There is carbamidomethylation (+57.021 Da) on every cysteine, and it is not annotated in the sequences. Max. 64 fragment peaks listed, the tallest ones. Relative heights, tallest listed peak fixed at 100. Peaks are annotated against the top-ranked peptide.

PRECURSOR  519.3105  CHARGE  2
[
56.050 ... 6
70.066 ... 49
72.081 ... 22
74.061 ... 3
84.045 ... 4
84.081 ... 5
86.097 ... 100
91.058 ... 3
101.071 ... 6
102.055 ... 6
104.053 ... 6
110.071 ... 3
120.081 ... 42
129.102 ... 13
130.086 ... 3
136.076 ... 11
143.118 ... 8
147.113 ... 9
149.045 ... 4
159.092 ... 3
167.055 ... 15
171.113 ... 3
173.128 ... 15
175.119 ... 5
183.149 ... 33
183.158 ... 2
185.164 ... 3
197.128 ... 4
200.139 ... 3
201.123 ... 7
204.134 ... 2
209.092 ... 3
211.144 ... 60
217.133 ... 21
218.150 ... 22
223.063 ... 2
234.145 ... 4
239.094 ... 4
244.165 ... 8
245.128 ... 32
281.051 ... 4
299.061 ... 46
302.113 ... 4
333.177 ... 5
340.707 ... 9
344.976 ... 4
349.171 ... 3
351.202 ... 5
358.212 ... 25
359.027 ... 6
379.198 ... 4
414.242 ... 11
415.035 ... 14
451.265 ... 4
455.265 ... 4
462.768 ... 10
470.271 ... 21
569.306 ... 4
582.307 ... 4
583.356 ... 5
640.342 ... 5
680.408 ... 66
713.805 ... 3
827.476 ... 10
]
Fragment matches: y(1) at 175.12 | y(4) at 470.27 | y(5) at 583.36 | y(6) at 680.41 | y(6)++ at 340.71 | y(7) at 827.48 | y(7)++ at 414.24 | y(8)++ at 462.77 | b(2) at 211.14 | b(3) at 358.21 | b(4) at 455.27 | a(2) at 183.15 | int. PF-CO at 217.13 | int. PF at 245.13 | imm P at 70.07 | imm T at 74.06 | imm L/I at 86.10 | imm F at 120.08
Proposed peptide: LPFPLPTPR (prob. 99%)
PTMs: none
Formula: C51H80N12O11
Error: -0.5 ppm
Share of listed intensity explained: 61%
Backbone bonds with an ion: 6 of 8
From protein: Membrane protein (CNAG_00309, J9VEK1)
Residues: 823-831
Organism: Cryptococcus neoformans

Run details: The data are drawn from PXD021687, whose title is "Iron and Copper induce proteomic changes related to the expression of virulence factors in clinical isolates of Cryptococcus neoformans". Sample origin: Cryptococcus neoformans VNI. Recorded for this sample: strain: clinical isolate 2807 (VNI); material: cytoplasmic protein extract of yeast cells; medium: minimal medium. The peptides come from proteins digested with trypsin. Source instrument: Q Exactive HF.